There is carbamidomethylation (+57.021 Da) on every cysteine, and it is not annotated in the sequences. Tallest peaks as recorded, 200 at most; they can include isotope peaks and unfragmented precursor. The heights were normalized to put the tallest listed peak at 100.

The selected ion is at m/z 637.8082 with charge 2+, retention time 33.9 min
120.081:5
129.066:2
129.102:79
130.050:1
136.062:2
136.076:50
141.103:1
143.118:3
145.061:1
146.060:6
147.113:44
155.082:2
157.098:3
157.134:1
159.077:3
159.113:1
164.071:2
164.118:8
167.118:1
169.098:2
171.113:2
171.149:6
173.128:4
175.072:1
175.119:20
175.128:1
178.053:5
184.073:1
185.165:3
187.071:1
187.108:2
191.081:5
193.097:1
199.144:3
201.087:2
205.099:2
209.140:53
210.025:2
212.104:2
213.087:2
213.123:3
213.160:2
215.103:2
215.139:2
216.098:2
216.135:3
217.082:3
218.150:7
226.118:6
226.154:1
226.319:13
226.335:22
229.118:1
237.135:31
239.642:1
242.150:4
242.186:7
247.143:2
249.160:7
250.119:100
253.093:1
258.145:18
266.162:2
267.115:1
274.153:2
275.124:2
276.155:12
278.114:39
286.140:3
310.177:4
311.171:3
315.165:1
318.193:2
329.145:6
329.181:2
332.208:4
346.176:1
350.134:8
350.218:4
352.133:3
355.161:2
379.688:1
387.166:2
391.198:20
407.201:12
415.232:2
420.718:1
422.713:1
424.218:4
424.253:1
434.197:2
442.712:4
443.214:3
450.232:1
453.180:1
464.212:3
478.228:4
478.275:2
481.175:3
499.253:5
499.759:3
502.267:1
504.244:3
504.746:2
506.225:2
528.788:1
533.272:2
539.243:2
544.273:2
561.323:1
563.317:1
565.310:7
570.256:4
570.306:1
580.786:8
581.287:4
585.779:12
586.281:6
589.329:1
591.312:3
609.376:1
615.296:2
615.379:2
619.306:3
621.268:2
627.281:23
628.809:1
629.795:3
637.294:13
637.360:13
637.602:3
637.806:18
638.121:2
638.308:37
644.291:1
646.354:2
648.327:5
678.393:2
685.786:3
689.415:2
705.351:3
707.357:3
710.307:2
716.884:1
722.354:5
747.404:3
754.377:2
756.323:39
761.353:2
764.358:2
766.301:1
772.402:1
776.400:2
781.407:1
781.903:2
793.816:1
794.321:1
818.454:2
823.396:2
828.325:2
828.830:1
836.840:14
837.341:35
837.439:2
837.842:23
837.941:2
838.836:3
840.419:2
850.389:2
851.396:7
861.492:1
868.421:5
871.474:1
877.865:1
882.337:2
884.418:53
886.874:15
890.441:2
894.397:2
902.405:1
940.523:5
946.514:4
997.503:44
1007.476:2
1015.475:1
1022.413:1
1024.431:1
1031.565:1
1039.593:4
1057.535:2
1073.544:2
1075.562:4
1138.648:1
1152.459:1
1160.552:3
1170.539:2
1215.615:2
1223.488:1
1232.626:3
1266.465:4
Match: NYLKEGYMEK (prob. 0.99)
Mods: none
Monoisotopic mass: 1273.6013 Da
Error: +0.4 ppm
Share of listed intensity explained: 48%
Bond coverage: 9 of 9
Precursor neutral mass: 1273.602 Da
Residues whose order the peaks leave open: none
Annotation:
  147.113 y1
  276.155 y2
  570.256 y4
  627.281 y5
  756.323 y6
  884.418 y7
  442.712 y7++
  997.503 y8
  499.253 y8++
  580.786 y9++
  278.114 b2
  391.198 b3
  705.351 b6
  868.421 b7
  129.102 y1-H2O
  258.145 y2-H2O
  434.197 y7-NH3++
  502.267 b4-NH3
  851.396 b7-NH3
  250.119 a2
  840.419 a7
  628.809 precursor-H2O++
  637.806 precursor++
  159.077 internal EG-CO
  187.071 internal EG
  242.186 internal LK
  315.165 internal KEG
  350.134 internal EGY
  352.133 internal GYM
  478.228 internal KEGY
  481.175 internal EGYM
  136.076 immonium Y
  443.214 y7++ isotope
  499.759 y8++ isotope
  581.287 y9++ isotope
Probably mixed in: HVIQSISAQQEKETIAK, charge 3, m/z 637.35; its peaks: y2 218.150, b2 237.135, b3 350.218, b4 478.275, y5 561.323, b5 565.310, b6 678.393, y6 689.415, y8 946.514

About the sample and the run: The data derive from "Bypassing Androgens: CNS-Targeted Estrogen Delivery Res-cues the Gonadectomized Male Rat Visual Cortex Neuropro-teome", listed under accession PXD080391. Species sampled: Rattus norvegicus. Experimental condition: strain: Brown Norway; material: visual cortex. Digestion: trypsin. Instrument = Orbitrap Exploris 480.